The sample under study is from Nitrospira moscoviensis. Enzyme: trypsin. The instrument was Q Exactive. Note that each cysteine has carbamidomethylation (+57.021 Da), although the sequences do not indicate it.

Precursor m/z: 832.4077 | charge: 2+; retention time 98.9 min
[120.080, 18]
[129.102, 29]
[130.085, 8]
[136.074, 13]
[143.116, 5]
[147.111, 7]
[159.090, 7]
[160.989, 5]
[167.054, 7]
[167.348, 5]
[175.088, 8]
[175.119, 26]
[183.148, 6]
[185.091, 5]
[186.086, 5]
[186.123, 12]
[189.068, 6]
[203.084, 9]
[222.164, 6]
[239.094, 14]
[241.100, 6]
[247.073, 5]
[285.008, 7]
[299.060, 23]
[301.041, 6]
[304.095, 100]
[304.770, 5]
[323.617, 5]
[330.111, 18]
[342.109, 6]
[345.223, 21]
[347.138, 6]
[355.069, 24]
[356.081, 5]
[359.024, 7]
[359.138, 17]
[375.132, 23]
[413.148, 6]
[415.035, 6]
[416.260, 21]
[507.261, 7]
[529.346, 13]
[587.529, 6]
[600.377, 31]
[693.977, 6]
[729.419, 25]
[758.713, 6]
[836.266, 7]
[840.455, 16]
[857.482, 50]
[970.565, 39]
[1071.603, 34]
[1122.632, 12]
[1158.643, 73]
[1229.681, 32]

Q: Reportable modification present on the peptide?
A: No, none.

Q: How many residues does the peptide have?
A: It contains 16 residues.

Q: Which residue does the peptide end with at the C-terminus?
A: Arginine (R).

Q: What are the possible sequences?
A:
  MGDMASTLQEALAGIR: 0.99

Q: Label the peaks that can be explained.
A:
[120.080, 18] n/a
[129.102, 29] n/a
[130.085, 8] n/a
[136.074, 13] n/a
[143.116, 5] n/a
[147.111, 7] n/a
[159.090, 7] n/a
[160.989, 5] n/a
[167.054, 7] n/a
[167.348, 5] n/a
[175.088, 8] internal MA-CO
[175.119, 26] y_1+
[183.148, 6] n/a
[185.091, 5] n/a
[186.086, 5] n/a
[186.123, 12] n/a
[189.068, 6] b_2+
[203.084, 9] internal MA
[222.164, 6] n/a
[239.094, 14] n/a
[241.100, 6] n/a
[247.073, 5] internal DM
[285.008, 7] n/a
[299.060, 23] n/a
[301.041, 6] n/a
[304.095, 100] b_3+
[304.770, 5] n/a
[323.617, 5] n/a
[330.111, 18] n/a
[342.109, 6] n/a
[345.223, 21] y_3+
[347.138, 6] n/a
[355.069, 24] n/a
[356.081, 5] n/a
[359.024, 7] n/a
[359.138, 17] n/a
[375.132, 23] internal GDMA
[413.148, 6] n/a
[415.035, 6] n/a
[416.260, 21] y_4+
[507.261, 7] n/a
[529.346, 13] y_5+
[587.529, 6] n/a
[600.377, 31] y_6+
[693.977, 6] n/a
[729.419, 25] y_7+
[758.713, 6] n/a
[836.266, 7] n/a
[840.455, 16] y_8-NH3+
[857.482, 50] y_8+
[970.565, 39] y_9+
[1071.603, 34] y_10+
[1122.632, 12] n/a
[1158.643, 73] y_11+
[1229.681, 32] y_12+

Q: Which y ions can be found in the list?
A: y1, y3, y4, y5, y6, y7, y8, y9, y10, y11 and y12.

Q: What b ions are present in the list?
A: b2 and b3.